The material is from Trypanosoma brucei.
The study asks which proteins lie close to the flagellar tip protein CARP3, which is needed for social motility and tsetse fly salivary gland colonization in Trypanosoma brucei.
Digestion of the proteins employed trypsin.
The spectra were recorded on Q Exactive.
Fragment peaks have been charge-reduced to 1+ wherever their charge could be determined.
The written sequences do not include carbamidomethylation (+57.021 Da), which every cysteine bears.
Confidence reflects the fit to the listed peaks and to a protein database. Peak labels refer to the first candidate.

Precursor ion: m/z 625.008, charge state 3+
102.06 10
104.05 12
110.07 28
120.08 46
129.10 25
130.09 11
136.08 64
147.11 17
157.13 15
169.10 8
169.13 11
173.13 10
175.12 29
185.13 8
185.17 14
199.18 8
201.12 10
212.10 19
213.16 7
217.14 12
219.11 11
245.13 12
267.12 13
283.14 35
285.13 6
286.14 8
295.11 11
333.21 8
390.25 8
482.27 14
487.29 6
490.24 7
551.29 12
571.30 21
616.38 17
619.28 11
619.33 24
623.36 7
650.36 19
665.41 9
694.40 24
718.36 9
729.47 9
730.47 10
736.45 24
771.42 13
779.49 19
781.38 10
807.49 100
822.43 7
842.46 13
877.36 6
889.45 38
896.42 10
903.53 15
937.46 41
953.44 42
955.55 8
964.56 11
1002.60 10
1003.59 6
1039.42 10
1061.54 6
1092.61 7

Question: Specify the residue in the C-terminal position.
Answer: K, that is, lysine.

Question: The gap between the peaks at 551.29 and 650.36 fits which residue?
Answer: Observed difference: 99.07. Matching residue: valine (V). Residue mass: 99.07.

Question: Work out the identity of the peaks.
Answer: M immonium = 104.05; y1-H2O+ = 129.10; y1-NH3+ = 130.09; y1+ = 147.11; y3+ = 333.21; y5-CH4SO+ = 487.29; y5+ = 551.29; precursor-NH3+++ = 619.33; y6+ = 650.36; b6+ = 665.41; b7+ = 736.45; a8+ = 779.49; b8+ = 807.49; y9-CH4SO+ = 889.45; y8+ = 896.42; y9+ = 953.44; b11+ = 1092.61

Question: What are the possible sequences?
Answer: LNRLPAAALGDMVM[Oxidation]ASVK - very strong, 99%

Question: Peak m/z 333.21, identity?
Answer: m/z 333.21 corresponds to y3+, i.e. the last 3 residues (SVK), charge 1+.